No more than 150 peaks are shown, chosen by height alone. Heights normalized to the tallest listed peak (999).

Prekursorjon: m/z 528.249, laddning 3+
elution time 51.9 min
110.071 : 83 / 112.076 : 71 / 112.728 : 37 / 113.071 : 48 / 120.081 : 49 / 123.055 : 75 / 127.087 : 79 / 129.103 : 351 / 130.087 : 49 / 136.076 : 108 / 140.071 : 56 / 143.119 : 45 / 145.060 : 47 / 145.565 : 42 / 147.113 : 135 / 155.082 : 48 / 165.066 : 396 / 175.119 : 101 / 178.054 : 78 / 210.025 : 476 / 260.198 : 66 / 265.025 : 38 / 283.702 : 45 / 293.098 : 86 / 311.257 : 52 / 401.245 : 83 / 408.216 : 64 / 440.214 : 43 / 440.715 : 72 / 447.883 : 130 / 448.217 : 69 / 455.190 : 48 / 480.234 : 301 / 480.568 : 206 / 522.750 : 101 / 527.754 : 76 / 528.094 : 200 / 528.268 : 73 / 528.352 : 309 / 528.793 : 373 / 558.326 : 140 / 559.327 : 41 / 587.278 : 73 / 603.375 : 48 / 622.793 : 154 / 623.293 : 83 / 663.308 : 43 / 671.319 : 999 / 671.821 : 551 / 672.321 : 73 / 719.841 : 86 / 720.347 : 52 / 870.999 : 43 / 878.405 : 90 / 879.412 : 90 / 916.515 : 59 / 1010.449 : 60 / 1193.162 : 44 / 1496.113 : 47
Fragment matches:
| m/z | ion |
|---|---|
| 175.119 | y1 |
| 408.216 | y7 2+ |
| 522.750 | y10 2+ |
| 587.278 | y11 2+ |
| 622.793 | y12 2+ |
| 671.319 | y13 2+ |
| 447.883 | y13 3+ |
| 719.841 | y14 2+ |
| 480.234 | y14 3+ |
| 145.060 | b2 |
| 448.217 | y13 3+ M+1 |
| 480.568 | y14 3+ M+1 |
| 623.293 | y12 2+ M+1 |
| 671.821 | y13 2+ M+1 |
| 672.321 | y13 2+ M+2 |
| 720.347 | y14 2+ M+1 |
ID: SGPPAEGGDRWGSGPR
Confidence: very likely
PTMs: none; Chemical formula: C66H99N23O23; Calculated mass: 1581.7284 Da; Explained intensity: 41%; Bonds covered: 7 of 15; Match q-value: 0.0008; Observed mass: 1581.725 Da; Order taken from the database: S1-G2, G7-D9, R10-P15

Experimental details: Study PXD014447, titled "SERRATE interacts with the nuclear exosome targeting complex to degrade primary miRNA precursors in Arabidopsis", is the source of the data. The sample is from Arabidopsis thaliana. Enzyme: trypsin. Instrument: Q Exactive.